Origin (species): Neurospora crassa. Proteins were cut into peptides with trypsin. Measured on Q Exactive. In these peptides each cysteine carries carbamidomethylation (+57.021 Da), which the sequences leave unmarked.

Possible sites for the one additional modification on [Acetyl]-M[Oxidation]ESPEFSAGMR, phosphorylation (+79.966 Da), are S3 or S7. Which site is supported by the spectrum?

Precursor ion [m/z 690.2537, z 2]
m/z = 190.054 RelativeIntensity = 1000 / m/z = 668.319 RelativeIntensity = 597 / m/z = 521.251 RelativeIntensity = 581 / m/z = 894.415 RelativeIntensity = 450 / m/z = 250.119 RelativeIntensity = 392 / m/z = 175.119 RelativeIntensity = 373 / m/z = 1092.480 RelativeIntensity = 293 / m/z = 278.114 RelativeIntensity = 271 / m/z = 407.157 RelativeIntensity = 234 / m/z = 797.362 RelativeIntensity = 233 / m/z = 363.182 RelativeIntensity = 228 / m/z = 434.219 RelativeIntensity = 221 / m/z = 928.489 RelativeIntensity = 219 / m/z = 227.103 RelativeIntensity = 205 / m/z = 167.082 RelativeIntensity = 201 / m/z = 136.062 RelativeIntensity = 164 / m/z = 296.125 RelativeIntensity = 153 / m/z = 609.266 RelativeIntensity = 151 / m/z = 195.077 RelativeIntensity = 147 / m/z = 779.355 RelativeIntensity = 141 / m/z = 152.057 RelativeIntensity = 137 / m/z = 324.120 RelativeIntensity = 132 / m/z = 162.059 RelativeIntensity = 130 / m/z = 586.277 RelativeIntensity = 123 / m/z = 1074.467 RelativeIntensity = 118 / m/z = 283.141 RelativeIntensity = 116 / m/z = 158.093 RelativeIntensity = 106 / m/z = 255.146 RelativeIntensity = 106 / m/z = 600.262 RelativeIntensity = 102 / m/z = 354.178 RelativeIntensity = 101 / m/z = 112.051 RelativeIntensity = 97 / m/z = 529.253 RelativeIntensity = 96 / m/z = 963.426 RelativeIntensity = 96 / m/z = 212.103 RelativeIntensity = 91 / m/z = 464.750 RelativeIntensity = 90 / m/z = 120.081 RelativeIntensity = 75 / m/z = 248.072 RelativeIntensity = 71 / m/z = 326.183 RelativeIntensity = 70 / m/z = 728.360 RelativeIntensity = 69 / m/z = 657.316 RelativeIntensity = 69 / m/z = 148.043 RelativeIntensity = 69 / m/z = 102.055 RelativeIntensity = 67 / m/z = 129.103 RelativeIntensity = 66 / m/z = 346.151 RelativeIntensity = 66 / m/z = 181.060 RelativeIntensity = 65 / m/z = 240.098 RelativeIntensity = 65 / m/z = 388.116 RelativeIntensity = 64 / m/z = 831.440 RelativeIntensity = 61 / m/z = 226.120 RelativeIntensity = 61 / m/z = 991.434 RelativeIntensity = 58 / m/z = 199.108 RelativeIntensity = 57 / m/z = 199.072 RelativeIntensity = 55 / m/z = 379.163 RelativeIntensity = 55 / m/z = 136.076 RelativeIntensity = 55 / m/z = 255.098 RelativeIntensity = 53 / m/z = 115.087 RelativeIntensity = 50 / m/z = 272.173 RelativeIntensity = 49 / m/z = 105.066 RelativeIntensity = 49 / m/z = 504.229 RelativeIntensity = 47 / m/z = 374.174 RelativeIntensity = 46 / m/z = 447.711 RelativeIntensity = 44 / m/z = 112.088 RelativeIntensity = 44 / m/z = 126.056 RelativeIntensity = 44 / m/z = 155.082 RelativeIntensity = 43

Judged by y5 at 521.251, y6 at 668.319 and y8 at 894.415, the fit is to S3 and not to S7. Site assignment: S3 ([Acetyl]-M[Oxidation]ES[Phospho]PEFSAGMR).

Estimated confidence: 99%
Marked peaks: y1 at 175.12; y3 at 363.18; y4 at 434.22; y5 at 521.25; y6 at 668.32; y7 at 797.36; y8 at 894.42; y8++ at 447.71; b1 at 190.05; y1-NH3 at 158.09; y3-NH3 at 346.15; y5-NH3 at 504.23; y7-H2O at 779.36; y10-H3PO4 at 1092.48; b2-CH4SO at 255.10; b3-H3PO4 at 388.12; a1 at 162.06; int(PE-CO) at 199.11; int(PE) at 227.10; int(PEF) at 374.17; imm. E at 102.06; imm. R-NH3 at 112.09; imm. F at 120.08